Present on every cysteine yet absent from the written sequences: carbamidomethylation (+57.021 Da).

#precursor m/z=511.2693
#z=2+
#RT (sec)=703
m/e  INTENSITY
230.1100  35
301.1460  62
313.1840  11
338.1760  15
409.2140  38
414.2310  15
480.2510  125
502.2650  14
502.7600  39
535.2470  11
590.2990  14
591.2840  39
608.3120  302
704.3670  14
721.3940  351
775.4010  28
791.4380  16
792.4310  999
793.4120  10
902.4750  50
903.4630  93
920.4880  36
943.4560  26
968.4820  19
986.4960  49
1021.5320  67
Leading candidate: TQALQAAYR
Chance of being right: 99%
Modifications: none
Calculated mass: 1020.5352 Da
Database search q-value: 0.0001
Source protein: NADH dehydrogenase [ubiquinone] iron-sulfur protein 5 (PDIGIT_LOCUS6102, A0A9W4XPW6)
Organism: Periconia digitata
Residues whose order the peaks leave open: Y8-R9
Peak annotations:
m/z 230.1100: b2
m/z 301.1460: b3
m/z 313.1840: internal-QAL
m/z 338.1760: y2
m/z 409.2140: y3
m/z 414.2310: b4
m/z 480.2510: y4
m/z 502.2650: parent-H2O^2+
m/z 502.7600: parent-NH3^2+
m/z 591.2840: y5-NH3
m/z 608.3120: y5
m/z 704.3670: y6-NH3
m/z 721.3940: y6
m/z 775.4010: y7-NH3
m/z 792.4310: y7
m/z 903.4630: y8-NH3
m/z 920.4880: y8
m/z 1021.5320: parent

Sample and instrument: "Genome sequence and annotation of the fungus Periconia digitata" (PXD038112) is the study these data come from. The origin of the sample is Periconia digitata. Mycelium ground in liquid nitrogen, sequential Tris/NaCl/urea/guanidine extraction, reduction, alkylation, trypsin digestion, C18 cleanup; nanoUHPLC timsTOF Pro PASEF DDA, Aurora C18 column, 57 min gradient. The sample: strain: Y3 (CNCM I-4278); material: mycelium. Protease for the digest: trypsin. Instrument for these spectra: timsTOF Pro.